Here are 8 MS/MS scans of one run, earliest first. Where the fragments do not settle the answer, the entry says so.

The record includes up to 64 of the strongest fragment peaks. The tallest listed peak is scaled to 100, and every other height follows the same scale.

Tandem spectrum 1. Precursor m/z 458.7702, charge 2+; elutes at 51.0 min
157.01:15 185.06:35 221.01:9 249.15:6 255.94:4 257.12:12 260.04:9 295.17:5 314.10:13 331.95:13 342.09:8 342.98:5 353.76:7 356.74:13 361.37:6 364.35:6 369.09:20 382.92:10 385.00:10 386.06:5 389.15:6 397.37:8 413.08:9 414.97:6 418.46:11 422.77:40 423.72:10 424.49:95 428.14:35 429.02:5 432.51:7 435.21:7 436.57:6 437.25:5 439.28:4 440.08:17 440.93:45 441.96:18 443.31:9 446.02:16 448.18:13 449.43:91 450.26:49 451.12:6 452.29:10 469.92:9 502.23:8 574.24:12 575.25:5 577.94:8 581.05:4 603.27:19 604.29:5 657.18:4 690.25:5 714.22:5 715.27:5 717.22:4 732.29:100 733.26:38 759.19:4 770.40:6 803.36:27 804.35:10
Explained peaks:
260.04,y2 +IK
389.15,y3 +E
502.23,y4 +I
603.27,y5 +T
732.29,y6 +E
803.36,y7 +A
185.06,b2 +IA
314.10,b3 +E
657.18,b6 +TIE
770.40,b7 +I
157.01,a2
449.43,precursor-H2O++
604.29,y5 13C
733.26,y6 13C
804.35,y7 13C
ID: IAETIEIK
Reliability: 99%
Molecular formula: C41H73N9O14 | Precursor mass error: -2.0 ppm | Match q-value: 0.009

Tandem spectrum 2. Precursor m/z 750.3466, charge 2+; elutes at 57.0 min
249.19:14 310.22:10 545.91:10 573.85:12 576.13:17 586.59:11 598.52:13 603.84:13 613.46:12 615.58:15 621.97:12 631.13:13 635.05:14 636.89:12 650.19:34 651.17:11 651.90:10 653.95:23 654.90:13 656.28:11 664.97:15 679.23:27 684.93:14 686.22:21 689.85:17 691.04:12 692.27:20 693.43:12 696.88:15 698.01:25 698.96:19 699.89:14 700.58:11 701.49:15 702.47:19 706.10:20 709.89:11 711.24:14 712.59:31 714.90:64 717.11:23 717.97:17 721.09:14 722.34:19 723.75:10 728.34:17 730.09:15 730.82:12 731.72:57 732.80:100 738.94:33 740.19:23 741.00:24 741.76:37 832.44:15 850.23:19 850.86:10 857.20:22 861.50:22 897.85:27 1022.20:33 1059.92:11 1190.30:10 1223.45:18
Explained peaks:
310.22,y2 +YK
650.19,y5 +PQD
1223.45,y10
850.23,b7
1190.30,b10 +PQD
249.19,a2
651.17,y5 13C
ID: LYSEDELPQDYK
Reliability: 90%
Molecular formula: C67H98N14O25 | Precursor mass error: -2.7 ppm | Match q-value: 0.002

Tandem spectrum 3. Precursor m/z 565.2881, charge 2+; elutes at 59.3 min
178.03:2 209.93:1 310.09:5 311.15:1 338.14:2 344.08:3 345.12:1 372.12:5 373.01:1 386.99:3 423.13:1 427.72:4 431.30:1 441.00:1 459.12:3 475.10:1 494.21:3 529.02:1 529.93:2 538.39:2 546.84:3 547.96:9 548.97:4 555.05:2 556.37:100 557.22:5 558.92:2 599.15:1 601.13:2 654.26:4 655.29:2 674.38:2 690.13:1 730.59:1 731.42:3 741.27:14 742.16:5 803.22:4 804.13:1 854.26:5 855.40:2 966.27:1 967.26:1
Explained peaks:
310.09,y2 +YK
494.21,y4 +AI
654.26,y5 +C[Carbamidomethyl]
741.27,y6 +S
854.26,y7 +I
427.72,y7++
372.12,b3-NH3
459.12,b4-NH3
803.22,b7-NH3
556.37,precursor-H2O++
373.01,b3-NH3 13C
655.29,y5 13C
742.16,y6 13C
804.13,b7-NH3 13C
855.40,y7 13C
ID: QFISC[Carbamidomethyl]AIYK
Reliability: 99%
Molecular formula: C52H80N12O14S | Precursor mass error: -1.9 ppm | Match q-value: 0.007

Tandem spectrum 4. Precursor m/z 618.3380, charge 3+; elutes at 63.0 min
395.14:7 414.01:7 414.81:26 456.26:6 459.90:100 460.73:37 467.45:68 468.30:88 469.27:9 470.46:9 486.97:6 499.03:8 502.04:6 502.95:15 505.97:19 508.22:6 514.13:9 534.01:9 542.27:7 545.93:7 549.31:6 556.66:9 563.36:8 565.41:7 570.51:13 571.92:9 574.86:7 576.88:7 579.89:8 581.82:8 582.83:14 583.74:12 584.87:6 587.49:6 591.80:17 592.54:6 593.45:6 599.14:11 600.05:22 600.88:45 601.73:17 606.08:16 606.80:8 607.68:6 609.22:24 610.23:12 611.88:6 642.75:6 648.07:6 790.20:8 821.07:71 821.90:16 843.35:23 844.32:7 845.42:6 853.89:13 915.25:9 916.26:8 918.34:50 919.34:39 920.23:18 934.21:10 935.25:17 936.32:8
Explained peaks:
843.35,y7
514.13,y9++ +IA
821.07,y14++
570.51,b5
470.46,b8++ +KQI
505.97,b9++ +A
853.89,b15++
844.32,y7 13C
ID: VIDELKQIANDPEIQK
Reliability: 90%
Molecular formula: C81H137N21O28 | Precursor mass error: -1.1 ppm | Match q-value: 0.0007 | Protein match: Uncharacterized protein (PIBRA_LOCUS9489, A0A9P0TJ53)

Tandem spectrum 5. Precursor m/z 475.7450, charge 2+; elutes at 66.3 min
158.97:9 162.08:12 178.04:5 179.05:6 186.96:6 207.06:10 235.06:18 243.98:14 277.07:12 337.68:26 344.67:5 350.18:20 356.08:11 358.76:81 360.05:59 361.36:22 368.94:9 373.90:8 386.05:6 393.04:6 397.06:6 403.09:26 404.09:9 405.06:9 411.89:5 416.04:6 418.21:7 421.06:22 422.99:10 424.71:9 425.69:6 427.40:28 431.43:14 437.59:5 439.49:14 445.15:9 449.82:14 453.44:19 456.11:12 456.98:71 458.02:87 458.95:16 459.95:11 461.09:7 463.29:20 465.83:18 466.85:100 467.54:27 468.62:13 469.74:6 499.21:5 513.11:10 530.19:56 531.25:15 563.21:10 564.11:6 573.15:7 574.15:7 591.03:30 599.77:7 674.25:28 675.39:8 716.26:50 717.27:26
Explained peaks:
360.05,y3 +ANR
530.19,y5 +GI
716.26,y6 +W
358.76,y6++
235.06,b2 +FS
421.06,b3 +W
456.11,y4-NH3
403.09,b3-H2O
573.15,b5-H2O
207.06,a2
393.04,a3
563.21,a5
466.85,precursor-H2O++
158.97,imm W
404.09,b3-H2O 13C
531.25,y5 13C
717.27,y6 13C
ID: FSWGIANR
Reliability: 75%

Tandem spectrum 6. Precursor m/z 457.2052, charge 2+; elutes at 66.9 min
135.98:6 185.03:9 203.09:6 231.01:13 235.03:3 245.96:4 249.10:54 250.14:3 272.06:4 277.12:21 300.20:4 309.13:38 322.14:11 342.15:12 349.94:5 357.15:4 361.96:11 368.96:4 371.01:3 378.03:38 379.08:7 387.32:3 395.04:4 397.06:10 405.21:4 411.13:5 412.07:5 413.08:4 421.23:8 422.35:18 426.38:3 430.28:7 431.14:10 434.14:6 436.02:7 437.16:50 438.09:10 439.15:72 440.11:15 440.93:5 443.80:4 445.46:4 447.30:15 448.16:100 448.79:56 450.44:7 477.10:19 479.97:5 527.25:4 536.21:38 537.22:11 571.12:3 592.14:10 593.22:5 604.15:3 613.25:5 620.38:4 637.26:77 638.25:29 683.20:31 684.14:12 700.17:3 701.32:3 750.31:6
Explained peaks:
322.14,y2 +FR
437.16,y3 +D
536.21,y4 +V
683.20,y5 +F
342.15,y5++
231.01,b2 +DD
378.03,b3 +F
477.10,b4 +V
592.14,b5 +D
203.09,a2
448.16,precursor-H2O++
379.08,b3 13C
438.09,y3 13C
537.22,y4 13C
593.22,b5 13C
684.14,y5 13C
ID: DDFVDFR
Reliability: 80%

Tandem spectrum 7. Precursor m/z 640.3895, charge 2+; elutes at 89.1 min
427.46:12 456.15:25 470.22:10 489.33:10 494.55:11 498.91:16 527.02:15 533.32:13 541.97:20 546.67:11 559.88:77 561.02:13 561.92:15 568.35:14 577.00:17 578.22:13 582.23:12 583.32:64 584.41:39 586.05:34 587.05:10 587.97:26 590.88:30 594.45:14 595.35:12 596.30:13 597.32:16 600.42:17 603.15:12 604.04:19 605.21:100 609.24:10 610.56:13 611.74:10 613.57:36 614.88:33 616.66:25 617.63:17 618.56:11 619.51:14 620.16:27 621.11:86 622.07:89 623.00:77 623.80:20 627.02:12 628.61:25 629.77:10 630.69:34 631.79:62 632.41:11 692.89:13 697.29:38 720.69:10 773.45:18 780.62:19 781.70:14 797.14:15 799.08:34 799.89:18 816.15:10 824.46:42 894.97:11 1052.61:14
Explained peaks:
583.32,y5
824.46,y7 +QI
1052.61,y9 +DI
456.15,b4
697.29,b6 +QI
631.79,precursor-H2O++
ID: NLDIQIPVIVR
Reliability: 90%
Molecular formula: C58H102N16O16 | Precursor mass error: -1.2 ppm | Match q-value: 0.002

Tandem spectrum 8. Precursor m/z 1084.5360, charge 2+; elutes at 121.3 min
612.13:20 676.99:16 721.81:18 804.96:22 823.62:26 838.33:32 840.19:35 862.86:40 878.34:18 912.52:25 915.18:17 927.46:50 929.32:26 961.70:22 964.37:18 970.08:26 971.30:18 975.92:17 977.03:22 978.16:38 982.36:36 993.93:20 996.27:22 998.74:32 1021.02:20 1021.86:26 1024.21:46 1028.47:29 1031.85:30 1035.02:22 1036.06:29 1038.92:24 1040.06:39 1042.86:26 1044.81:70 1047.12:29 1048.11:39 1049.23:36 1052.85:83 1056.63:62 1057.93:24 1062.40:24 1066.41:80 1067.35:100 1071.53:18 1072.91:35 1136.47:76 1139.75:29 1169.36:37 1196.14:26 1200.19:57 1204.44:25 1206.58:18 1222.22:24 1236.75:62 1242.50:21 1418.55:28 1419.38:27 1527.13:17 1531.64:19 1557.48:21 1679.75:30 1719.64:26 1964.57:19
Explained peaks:
612.13,y5
927.46,y8 +SDI
1418.55,y12
1531.64,y13 +I
978.16,y16++ +YLF
1719.64,b14
840.19,y14++ or y7
1419.38,y12 13C
ID: NVYLFISQLYSDIYNMGK
Reliability: 90%
Molecular formula: C101H150N22O29S | Precursor mass error: -3.9 ppm | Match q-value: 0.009 | Protein match: Uncharacterized protein (PMACD_LOCUS9057, A0A821TPQ8)

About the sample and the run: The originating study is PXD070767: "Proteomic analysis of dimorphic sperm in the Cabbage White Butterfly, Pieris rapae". Sample from Pieris rapae rapae. Conditions of this sample: health: wild-caught adult male. Enzyme: trypsin. Which instrument and fragmentation? Orbitrap Fusion Lumos and CID. Fragment masses are of low resolution, good to about 0.5 m/z.